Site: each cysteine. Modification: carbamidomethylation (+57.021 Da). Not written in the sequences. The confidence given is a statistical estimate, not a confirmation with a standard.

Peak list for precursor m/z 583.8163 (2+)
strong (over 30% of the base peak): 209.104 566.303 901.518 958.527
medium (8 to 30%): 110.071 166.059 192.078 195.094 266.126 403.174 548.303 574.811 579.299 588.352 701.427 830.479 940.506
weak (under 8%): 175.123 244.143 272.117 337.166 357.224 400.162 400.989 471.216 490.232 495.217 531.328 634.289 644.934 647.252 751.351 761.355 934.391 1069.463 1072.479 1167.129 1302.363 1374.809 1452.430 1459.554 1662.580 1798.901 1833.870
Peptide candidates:
* AHGAELGGVLSR: 0.99
Modified residues: none
Precursor mass error: -2.0 ppm
Intensity explained: 66%
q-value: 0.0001
Precursor neutral mass: 1165.618 Da
Order taken from the database: G8-S11
Identified fragments: 175.123 y1, 531.328 y5, 588.352 y6, 701.427 y7, 830.479 y8, 901.518 y9, 958.527 y10, 548.303 y11++, 209.104 b2, 266.126 b3, 337.166 b4, 579.299 b6, 244.143 y2-H2O, 357.224 y3-H2O, 940.506 y10-H2O, 574.811 precursor-H2O++, 110.071 immonium H

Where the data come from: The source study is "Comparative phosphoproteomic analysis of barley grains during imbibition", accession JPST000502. Sample details: organism: Hordeum vulgare; strain: Golden Promise; material: embryo; extract: phosphopeptide enrichment (HAMMOC, titania). Proteins were subjected to digestion with trypsin. Spectra were acquired on TripleTOF 5600.